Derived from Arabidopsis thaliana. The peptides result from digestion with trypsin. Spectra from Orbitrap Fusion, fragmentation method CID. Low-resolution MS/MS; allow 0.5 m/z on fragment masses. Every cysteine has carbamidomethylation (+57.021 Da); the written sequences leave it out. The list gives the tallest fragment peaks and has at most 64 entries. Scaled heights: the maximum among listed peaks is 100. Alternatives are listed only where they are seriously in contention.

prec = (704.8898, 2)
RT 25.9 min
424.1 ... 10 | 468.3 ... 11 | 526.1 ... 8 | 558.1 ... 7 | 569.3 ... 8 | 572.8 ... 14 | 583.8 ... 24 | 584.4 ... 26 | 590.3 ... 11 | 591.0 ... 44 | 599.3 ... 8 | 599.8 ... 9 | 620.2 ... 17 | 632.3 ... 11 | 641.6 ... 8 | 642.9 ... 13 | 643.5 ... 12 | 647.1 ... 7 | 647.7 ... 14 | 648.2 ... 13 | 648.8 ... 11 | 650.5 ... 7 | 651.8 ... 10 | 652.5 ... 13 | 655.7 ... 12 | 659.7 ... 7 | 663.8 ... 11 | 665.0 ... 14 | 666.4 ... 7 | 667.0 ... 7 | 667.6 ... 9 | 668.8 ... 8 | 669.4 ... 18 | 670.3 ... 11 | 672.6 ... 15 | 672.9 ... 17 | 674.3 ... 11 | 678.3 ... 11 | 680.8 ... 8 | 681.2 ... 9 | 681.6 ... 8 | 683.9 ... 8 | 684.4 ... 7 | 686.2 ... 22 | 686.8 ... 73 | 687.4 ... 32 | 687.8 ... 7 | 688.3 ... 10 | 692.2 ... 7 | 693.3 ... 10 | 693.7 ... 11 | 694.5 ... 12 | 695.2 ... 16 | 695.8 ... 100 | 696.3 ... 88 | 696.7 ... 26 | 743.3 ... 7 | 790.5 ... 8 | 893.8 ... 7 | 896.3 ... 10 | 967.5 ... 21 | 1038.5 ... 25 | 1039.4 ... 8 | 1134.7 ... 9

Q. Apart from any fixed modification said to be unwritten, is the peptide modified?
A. Nope.

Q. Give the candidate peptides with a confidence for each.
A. LEKAATYDEIKK (0.99)

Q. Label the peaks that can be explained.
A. 695.8 is prec-H2O^2 | 1038.5 is y9 | 967.5 is y8 | 632.3 is y5 | 424.1 is b4-H2O | 896.3 is y7 | 1134.7 is b10 | 1039.4 is y9 iso1

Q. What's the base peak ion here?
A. The peak at m/z 695.8 is prec-H2O^2: the whole peptide after loss of water.

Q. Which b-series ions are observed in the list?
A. b10.

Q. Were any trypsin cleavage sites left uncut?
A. 2 (after K3 and K11).